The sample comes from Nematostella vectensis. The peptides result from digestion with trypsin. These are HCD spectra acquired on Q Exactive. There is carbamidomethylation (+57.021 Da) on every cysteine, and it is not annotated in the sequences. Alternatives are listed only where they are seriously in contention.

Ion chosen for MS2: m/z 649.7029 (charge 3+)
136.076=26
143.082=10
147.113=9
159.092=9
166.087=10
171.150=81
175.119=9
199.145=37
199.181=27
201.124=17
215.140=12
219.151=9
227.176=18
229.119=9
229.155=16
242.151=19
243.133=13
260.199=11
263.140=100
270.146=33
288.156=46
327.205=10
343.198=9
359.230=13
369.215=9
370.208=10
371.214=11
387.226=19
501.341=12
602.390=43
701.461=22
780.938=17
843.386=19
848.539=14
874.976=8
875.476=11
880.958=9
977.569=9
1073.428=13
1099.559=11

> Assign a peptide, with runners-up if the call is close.
#1 VVSTPTKDAAEFVTIQLK	0.99

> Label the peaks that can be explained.
* 147.113 = y1 +K
* 260.199 = y2 +L
* 501.341 = y4 +IQ
* 602.390 = y5 +T
* 701.461 = y6 +V
* 848.539 = y7 +F
* 977.569 = y8 +E
* 780.938 = y14^2
* 874.976 = y16^2 +ST
* 199.145 = b2 +VV
* 387.226 = b4 +ST
* 1099.559 = b11
* 369.215 = b4-H2O
* 171.150 = a2
* 359.230 = a4
* 270.146 = int. VST-H2O
* 288.156 = int. VST
* 327.205 = int. PTK
* 343.198 = int. TIQ
* 875.476 = y16^2+i

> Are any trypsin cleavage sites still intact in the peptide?
Missed cleavages: 1; C-terminal to K7.

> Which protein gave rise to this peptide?
Vitellogenin (NEMVEDRAFT_v1g205229, A7S177), residues 1108 to 1125.

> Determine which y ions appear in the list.
y1, y2, y4, y5, y6, y7, y8, y14 and y16.